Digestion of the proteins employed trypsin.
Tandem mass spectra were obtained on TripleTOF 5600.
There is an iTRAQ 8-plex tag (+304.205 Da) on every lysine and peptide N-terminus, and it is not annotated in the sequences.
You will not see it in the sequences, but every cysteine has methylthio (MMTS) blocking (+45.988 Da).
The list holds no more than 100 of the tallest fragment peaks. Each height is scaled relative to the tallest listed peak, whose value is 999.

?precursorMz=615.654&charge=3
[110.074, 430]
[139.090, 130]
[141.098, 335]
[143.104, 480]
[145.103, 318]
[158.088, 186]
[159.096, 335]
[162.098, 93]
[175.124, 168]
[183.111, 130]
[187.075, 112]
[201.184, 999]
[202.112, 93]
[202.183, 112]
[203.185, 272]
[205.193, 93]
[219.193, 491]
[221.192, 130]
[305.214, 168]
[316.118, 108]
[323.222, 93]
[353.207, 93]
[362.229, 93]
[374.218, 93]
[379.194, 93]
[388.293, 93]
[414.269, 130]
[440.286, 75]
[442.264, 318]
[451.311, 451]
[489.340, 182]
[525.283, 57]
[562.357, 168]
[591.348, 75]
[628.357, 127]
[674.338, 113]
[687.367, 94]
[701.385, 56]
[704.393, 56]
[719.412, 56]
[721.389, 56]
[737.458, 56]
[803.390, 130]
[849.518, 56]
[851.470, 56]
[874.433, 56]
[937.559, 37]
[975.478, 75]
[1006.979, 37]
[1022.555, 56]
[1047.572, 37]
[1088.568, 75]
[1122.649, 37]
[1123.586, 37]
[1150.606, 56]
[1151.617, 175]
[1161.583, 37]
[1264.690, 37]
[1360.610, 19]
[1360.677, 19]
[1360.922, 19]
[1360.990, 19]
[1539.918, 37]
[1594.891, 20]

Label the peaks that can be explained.
674.338: y6+; 803.390: y7+; 874.433: y8+; 975.478: y9+; 1088.568: y10+; 442.264: b1+; 628.357: b2+; 379.194: b3++; 414.269: a1+; 110.074: immonium H; 305.214: whole tag

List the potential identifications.
HWELTAEGEEIAR [very high]

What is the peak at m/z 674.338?
The peak at m/z 674.338 is the ion y6+, which here means the last 6 residues (GEEIAR), charge 1+.

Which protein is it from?
Phenylalanine--tRNA ligase alpha subunit (FARSA, Q9Y285), residues 60 to 72.

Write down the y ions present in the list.
y6, y7, y8, y9 and y10.